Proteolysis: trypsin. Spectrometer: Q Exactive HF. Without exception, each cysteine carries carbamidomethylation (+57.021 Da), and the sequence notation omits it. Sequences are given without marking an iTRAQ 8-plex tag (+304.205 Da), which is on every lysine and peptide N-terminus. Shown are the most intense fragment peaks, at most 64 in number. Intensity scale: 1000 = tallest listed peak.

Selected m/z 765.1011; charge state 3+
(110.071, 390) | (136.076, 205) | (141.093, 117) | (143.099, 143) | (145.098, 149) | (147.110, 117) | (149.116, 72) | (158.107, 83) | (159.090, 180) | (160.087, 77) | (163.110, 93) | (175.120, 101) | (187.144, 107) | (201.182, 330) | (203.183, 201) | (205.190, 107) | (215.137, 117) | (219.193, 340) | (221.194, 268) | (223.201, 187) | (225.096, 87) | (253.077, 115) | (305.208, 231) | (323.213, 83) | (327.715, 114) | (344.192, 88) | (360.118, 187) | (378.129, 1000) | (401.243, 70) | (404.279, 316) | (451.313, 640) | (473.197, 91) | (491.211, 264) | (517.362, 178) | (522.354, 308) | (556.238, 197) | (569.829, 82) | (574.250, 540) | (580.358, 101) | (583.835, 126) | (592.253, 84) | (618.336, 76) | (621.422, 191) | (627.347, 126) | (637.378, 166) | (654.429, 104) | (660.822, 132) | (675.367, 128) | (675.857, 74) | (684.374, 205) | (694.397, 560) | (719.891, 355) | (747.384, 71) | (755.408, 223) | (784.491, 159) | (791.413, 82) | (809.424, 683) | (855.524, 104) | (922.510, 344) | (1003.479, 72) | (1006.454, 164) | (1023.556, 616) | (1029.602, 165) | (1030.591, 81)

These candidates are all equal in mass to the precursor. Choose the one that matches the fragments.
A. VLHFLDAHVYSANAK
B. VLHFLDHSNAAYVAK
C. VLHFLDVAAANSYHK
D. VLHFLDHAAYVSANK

Candidate B, VLHFLDHSNAAYVAK.

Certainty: high, 99%
Peak annotations:
110.07 → immonium H
136.08 → immonium Y
327.72 → b3(2+)
401.24 → b4(2+)
404.28 → b1
451.31 → y1
517.36 → b2
522.35 → y2
583.84 → b7(2+)
618.34 → b8-H2O(2+)
621.42 → y3
627.35 → b8(2+)
654.43 → b3
675.37 → b9-H2O(2+)
675.86 → b9-NH3(2+)
684.37 → b9(2+)
719.89 → b10(2+)
755.41 → b11(2+)
784.49 → y4
855.52 → y5
1029.60 → b6